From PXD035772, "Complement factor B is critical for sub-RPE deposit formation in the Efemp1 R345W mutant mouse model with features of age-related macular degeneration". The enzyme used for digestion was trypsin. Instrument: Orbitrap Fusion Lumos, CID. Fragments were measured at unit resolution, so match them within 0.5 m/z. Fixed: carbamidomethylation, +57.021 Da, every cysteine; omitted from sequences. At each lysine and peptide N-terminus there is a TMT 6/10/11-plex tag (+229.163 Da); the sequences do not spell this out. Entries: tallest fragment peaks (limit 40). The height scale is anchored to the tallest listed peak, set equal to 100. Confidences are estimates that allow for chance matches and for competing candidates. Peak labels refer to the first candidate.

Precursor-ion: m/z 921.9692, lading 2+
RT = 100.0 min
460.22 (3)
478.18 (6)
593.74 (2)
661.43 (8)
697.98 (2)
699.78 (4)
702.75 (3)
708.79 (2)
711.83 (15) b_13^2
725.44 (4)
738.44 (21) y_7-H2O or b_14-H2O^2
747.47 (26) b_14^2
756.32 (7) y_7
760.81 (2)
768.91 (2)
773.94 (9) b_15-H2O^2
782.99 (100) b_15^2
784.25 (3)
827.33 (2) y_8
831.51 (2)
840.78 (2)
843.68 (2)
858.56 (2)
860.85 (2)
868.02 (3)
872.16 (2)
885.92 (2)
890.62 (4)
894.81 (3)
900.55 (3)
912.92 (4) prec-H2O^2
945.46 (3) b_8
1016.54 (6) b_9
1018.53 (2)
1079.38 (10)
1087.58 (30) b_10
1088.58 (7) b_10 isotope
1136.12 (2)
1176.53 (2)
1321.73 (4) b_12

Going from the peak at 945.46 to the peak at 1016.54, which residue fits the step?
Here the gap is 71.08, a match for alanine (A) with its residue mass of 71.04.

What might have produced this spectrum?
TGPAGGFQAAPHTAAPY (confidence 0.99)

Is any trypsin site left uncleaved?
Count: 0.

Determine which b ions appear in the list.
b8, b9, b10, b12, b13, b14 and b15.